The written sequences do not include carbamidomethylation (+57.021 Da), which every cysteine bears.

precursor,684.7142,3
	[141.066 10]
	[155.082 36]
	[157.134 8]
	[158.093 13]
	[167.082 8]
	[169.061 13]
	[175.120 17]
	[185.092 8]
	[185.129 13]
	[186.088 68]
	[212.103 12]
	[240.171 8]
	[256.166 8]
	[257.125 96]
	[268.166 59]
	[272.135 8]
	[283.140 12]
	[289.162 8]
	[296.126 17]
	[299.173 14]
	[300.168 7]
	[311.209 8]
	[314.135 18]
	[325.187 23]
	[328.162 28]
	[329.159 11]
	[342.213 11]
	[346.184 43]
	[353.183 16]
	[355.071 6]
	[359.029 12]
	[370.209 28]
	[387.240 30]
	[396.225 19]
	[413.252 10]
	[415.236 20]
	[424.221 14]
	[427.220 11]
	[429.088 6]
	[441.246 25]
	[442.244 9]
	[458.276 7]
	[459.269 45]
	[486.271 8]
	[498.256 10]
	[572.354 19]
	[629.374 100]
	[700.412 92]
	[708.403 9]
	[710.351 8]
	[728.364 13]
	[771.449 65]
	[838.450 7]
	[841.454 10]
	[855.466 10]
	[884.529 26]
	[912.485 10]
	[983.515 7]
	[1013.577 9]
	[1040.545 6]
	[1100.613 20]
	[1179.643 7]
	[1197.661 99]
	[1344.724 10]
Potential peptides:
- ANALAPGLFPSELAAGLIGNR [99%]
Calculated mass: 2051.1164 Da | Error: +2.1 ppm | Bonds covered: 17 of 20 | Measured neutral mass: 2051.121 Da | Stretches of unproven order: A1-N2, P6-L8
What each peak is: internal PG at 155.082, internal AL-CO at 157.134, a2 at 158.093, internal PS-H2O at 167.082, b2-NH3 at 169.061, y1 at 175.120, internal PS at 185.092, internal AL at 185.129, b2 at 186.088, internal ALA at 256.166, b3 at 257.125, internal PGL at 268.166, y2-NH3 at 272.135, y2 at 289.162, internal PSE-H2O at 296.126, internal NAL at 299.173, internal PSE at 314.135, y3-NH3 at 329.159, a4 at 342.213, y3 at 346.184, b4-NH3 at 353.183, b4 at 370.209, a5 at 413.252, internal PGLF at 415.236, b5-NH3 at 424.221, internal PSEL at 427.220, b5 at 441.246, y4-NH3 at 442.244, y4 at 459.269, internal PSELA at 498.256, y5 at 572.354, y6 at 629.374, y7 at 700.412, b8 at 708.403, y8 at 771.449, b9-NH3 at 838.450, b9 at 855.466, y9 at 884.529, y10 at 1013.577, y11 at 1100.613, y12-H2O at 1179.643, y12 at 1197.661, y13 at 1344.724

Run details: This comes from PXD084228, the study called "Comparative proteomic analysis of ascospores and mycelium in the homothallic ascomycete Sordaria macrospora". The sample derives from Sordaria macrospora. Recorded for this sample: genotype: wild type; medium: SWG medium. The digesting enzyme was trypsin. Acquisition: HCD on Q Exactive HF.